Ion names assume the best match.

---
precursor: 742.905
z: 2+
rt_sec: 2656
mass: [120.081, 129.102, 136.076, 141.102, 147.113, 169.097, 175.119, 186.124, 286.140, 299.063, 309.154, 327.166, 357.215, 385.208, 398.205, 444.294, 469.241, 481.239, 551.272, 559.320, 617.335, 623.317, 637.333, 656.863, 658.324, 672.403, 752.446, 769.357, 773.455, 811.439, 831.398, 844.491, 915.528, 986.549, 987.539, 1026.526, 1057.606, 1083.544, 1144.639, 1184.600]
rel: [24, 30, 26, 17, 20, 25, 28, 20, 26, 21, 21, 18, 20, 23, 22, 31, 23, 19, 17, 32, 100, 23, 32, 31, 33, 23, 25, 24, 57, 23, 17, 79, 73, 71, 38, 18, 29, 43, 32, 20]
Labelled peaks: 175.119: y1 | 444.294: y4 | 559.320: y5 | 672.403: y6 | 773.455: y7 | 844.491: y8 | 915.528: y9 | 986.549: y10 | 1057.606: y11 | 1144.639: y12 | 656.863: y14^2 | 481.239: b6-H2O | 623.317: b8-H2O | 141.102: internal-PA-CO | 169.097: internal-PA | 286.140: internal-DVA | 327.166: internal-PASA | 357.215: internal-AATL | 385.208: internal-DVAV | 398.205: internal-PASAA | 469.241: internal-PASAAA
Top hit: ATPASAAAATLDVAVR, 99%
Modifications: none; Molecular formula: C63H109N19O22; Explained intensity: 56%; Protein match: Polyamine deacetylase HDAC10 (HDAC10, Q969S8); Protein positions: 481-496; Protein's organism: Homo sapiens; Order not shown by the fragments: A1-T2, P3-A4, V13-V15

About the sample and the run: Sample organism: Homo sapiens. Method used for fragmentation: HCD.